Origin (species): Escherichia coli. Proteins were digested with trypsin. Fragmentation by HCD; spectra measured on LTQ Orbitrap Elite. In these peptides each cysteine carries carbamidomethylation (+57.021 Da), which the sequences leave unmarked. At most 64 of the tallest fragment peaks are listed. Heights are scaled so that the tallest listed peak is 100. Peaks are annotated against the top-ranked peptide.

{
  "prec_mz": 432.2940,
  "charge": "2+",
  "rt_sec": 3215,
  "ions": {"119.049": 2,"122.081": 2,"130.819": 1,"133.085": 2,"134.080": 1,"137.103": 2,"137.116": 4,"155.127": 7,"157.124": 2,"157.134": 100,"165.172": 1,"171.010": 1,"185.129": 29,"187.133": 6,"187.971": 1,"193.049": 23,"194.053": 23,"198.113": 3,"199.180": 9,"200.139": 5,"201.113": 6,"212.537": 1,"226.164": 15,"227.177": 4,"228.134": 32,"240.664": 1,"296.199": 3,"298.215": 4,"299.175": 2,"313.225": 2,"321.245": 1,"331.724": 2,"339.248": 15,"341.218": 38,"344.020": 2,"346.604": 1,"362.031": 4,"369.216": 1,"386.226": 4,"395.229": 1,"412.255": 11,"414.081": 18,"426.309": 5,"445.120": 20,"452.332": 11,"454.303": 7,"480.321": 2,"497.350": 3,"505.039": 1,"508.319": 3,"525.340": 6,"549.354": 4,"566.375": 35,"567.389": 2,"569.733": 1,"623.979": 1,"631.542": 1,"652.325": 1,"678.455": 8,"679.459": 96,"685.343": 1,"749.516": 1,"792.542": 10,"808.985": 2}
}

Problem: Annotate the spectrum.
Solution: 155.127 -> y1, 226.164 -> y2, 339.248 -> y3, 452.332 -> y4, 566.375 -> y5, 679.459 -> y6, 792.542 -> y7, 185.129 -> b2, 298.215 -> b3, 412.255 -> b4, 525.340 -> b5, 137.116 -> y1-H2O, 549.354 -> y5-NH3, 395.229 -> b4-NH3, 157.134 -> a2, 497.350 -> a5, 199.180 -> int(LL-CO), 200.139 -> int(LN-CO), 227.177 -> int(LL), 228.134 -> int(LN), 341.218 -> int(LLN), 454.303 -> int(LLNL)

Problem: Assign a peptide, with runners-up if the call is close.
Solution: ALLNLLAK(+8), 99%

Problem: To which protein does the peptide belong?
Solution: T-protein (tyrA, P07023), residues 18 to 25.